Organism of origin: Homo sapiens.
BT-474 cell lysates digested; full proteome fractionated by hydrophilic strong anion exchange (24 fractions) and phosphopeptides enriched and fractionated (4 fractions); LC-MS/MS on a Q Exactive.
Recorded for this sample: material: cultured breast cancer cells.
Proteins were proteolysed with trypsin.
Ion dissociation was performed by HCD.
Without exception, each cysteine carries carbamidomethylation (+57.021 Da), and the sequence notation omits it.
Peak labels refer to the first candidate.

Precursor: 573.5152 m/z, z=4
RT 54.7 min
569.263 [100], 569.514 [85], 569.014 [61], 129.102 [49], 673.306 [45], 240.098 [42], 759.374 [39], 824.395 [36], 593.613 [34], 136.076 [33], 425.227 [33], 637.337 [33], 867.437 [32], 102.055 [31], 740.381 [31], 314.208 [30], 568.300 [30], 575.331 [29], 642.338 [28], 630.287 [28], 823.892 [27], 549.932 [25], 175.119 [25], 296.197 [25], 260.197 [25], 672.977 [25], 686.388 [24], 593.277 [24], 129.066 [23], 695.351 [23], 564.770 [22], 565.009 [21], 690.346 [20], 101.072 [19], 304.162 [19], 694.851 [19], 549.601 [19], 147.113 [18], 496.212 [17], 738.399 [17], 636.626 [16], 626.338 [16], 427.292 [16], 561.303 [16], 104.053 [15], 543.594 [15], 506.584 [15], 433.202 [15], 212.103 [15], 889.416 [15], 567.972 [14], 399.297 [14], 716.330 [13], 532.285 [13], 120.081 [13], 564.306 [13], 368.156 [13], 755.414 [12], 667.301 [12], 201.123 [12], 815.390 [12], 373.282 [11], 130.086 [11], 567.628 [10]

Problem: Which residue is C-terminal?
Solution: R (arginine).

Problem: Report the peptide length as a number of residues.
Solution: The peptide is 17 residues long.

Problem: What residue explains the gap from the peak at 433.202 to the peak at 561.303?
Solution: The step is 128.101; lysine (K) has residue mass 128.095 and matches it.

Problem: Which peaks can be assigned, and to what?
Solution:
  175.119 y1 +R
  304.162 y2 +E
  433.202 y3 +E
  561.303 y4 +K
  690.346 y5 +E
  637.337 y9++
  425.227 y9+++
  694.851 y10++ +D
  759.374 y11++ +E
  506.584 y11+++
  823.892 y12++ +E
  549.601 y12+++
  889.416 y13++ +M
  593.277 y13+++
  564.306 y8-H2O++
  815.390 y12-NH3++
  240.098 b2-NH3
  368.156 b3-NH3
  496.212 b4-H2O
  101.072 a1
  569.014 precursor-H2O++++
  569.263 precursor-NH3++++
  102.055 imm(E)
  104.053 imm(M)
  549.932 y12+++ isotope
  569.514 precursor-NH3++++ isotope
  593.613 y13+++ isotope
  695.351 y10++ isotope
  824.395 y12++ isotope

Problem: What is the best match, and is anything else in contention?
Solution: QQQEMEEDQRWLEKEER
Estimated confidence: 99%

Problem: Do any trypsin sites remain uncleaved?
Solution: Cleavage did not occur after R10 and K14; the total is 2.

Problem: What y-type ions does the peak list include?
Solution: y1, y2, y3, y4, y5, y9, y10, y11, y12 and y13.

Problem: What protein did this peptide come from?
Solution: Focal adhesion kinase 1 (PTK2, Q05397), residues 815 to 831.